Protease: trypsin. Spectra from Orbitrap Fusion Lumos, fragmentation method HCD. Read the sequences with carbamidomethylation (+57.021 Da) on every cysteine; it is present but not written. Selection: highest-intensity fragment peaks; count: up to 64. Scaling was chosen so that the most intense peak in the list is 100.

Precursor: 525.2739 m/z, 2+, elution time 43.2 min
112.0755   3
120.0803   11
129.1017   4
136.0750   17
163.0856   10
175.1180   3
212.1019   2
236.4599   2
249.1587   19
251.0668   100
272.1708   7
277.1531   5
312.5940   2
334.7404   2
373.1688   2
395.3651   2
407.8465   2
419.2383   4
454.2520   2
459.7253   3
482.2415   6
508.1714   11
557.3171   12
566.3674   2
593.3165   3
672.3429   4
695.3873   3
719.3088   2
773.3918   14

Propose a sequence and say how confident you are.
LYTDWVPR
Posterior probability: 99%

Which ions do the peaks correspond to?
{"136.08": "imm Y", "175.12": "y1", "249.16": "a2", "272.17": "y2", "277.15": "b2", "459.73": "y7-H2O²⁺", "557.32": "y4", "672.34": "y5", "773.39": "y6"}

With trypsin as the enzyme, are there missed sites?
No.

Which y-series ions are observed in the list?
y1, y2, y4, y5 and y6.

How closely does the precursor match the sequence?
The theoretical value, m/z 525.2744, yields a relative error of -0.9 ppm.